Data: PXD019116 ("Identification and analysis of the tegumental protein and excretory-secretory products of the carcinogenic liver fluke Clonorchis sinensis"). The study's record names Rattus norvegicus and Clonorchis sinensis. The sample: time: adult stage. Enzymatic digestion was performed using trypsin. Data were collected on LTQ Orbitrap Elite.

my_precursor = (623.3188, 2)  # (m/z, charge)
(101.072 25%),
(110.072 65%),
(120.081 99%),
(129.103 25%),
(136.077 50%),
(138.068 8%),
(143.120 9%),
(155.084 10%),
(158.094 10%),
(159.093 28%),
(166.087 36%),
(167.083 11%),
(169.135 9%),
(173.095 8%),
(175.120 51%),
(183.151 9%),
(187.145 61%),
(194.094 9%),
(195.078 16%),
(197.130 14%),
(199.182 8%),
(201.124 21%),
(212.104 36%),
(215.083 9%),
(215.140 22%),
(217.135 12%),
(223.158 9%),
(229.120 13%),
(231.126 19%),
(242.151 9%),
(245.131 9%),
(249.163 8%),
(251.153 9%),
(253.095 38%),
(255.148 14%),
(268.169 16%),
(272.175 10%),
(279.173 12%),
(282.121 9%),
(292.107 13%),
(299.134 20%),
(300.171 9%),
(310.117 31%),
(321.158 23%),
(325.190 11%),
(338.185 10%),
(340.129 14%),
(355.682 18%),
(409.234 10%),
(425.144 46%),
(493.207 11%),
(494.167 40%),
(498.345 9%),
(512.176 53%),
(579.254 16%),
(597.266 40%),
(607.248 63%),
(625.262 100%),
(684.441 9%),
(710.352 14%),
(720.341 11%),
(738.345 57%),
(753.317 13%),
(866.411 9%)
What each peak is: 166.087 [y1+ +F], 279.173 [y2+ +L], 310.117 [b3+ +GDH], 425.144 [b4+ +D], 512.176 [b5+ +S], 625.262 [b6+ +L], 738.345 [b7+ +L], 866.411 [b8+ +Q], 292.107 [b3-H2O+], 494.167 [b5-H2O+], 607.248 [b6-H2O+], 720.341 [b7-H2O+], 282.121 [a3+], 597.266 [a6+], 710.352 [a7+], 187.145 [int. TL-CO], 197.130 [int. TL-H2O], 201.124 [int. SL], 215.140 [int. TL], 242.151 [int. LQ], 253.095 [int. DH], 340.129 [int. HDS], 101.072 [imm Q], 110.072 [imm H], 120.081 [imm F]
Call: GDHDSLLQTLF
Estimated probability: 99%
Other contenders: none found
PTMs: none; Explained intensity: 61%; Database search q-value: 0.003; Cleavage: one end was not made by the enzyme; Order taken from the database: G1-H3